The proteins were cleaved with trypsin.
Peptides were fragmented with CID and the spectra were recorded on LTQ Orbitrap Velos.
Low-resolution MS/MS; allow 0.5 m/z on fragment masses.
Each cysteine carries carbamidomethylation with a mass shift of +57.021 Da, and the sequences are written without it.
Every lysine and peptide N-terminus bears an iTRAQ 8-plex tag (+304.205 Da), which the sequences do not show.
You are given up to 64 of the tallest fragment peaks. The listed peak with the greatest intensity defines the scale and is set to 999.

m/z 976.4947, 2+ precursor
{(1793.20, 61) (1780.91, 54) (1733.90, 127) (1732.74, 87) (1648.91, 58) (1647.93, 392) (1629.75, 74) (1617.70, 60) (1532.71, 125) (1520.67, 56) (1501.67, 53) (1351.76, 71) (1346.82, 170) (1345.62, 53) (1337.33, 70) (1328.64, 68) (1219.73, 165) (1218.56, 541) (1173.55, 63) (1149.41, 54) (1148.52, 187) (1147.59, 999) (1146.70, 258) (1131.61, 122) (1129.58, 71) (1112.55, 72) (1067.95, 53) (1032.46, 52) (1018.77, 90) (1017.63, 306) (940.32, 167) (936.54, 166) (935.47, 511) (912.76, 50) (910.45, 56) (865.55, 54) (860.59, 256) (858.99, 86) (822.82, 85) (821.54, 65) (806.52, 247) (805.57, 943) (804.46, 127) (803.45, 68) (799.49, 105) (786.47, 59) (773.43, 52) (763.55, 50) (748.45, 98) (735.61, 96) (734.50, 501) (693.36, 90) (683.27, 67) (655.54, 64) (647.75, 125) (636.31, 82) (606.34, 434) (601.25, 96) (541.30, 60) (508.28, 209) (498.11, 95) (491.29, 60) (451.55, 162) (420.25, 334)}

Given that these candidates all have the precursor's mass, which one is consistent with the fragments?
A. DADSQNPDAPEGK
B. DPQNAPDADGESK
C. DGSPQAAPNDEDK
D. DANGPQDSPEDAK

DADSQNPDAPEGK, candidate A. Match counts for b and y ions: 18 for A, 5 for B, 5 for C and 5 for D.

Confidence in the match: secure, 99%
Assigned peaks:
420.25  b1
491.29  b2
508.28  y2
606.34  b3
693.36  b4
734.50  y4
735.61  y4 isotope
803.45  b5-H2O
804.46  b5-NH3
805.57  y5
806.52  y5 isotope
821.54  b5
935.47  b6
936.54  b6 isotope
1017.63  y7
1018.77  y7 isotope
1032.46  b7
1129.58  b8-H2O
1131.61  y8
1147.59  b8
1148.52  b8 isotope
1218.56  b9
1219.73  b9 isotope
1328.64  y10-H2O
1346.82  y10
1501.67  b12
1532.71  y12